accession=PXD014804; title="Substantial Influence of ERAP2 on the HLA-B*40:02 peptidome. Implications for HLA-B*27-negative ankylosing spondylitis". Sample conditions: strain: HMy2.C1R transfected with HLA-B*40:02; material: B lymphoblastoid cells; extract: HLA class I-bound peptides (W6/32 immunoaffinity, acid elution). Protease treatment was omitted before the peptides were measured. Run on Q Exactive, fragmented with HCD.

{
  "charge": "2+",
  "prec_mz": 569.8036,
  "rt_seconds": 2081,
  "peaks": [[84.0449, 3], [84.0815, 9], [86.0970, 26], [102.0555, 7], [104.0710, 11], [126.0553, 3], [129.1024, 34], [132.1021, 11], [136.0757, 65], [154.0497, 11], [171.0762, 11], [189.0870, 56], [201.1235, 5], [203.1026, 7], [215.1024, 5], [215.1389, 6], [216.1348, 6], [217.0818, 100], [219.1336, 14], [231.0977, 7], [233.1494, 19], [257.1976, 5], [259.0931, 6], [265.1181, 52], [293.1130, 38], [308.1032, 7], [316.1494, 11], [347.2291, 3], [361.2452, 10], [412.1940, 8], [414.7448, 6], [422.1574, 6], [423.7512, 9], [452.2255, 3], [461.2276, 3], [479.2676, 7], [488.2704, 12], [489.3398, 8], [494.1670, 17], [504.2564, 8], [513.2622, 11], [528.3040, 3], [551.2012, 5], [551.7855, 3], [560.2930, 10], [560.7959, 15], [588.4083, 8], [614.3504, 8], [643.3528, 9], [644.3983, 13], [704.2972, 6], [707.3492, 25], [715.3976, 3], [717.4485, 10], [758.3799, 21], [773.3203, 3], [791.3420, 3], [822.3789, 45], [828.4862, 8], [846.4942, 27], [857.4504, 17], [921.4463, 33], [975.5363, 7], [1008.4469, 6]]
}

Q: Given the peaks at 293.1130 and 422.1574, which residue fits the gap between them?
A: Observed 129.0444, residue mass 129.0426, matched to glutamate (E).

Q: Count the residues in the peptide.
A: Length: 9 residues.

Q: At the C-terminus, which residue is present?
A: Leucine or isoleucine, written L/I.

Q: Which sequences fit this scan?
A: YEEEVKKTL [0.99]

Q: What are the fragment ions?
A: y1+ = 132.1021, y2+ = 233.1494, y3+ = 361.2452, y4+ = 489.3398, y5+ = 588.4083, y6+ = 717.4485, y7+ = 846.4942, y7++ = 423.7512, y8+ = 975.5363, y8++ = 488.2704, b2+ = 293.1130, b3+ = 422.1574, b4+ = 551.2012, b8++ = 504.2564, y2-H2O+ = 215.1389, y7-H2O+ = 828.4862, y7-H2O++ = 414.7448, y8-H2O++ = 479.2676, a2+ = 265.1181, parent-H2O++ = 560.7959, Imm-E-H2O = 84.0449, Imm-K-NH3 = 84.0815, Imm-L/I = 86.0970, Imm-E = 102.0555, Imm-Y = 136.0757
Probable second peptide in the scan: SEVDGNRM[+15.9949]TL (2+), giving b2+ = 217.0818, b3+ = 316.1494, y6+ = 707.3492, y7+ = 822.3789, y8+ = 921.4463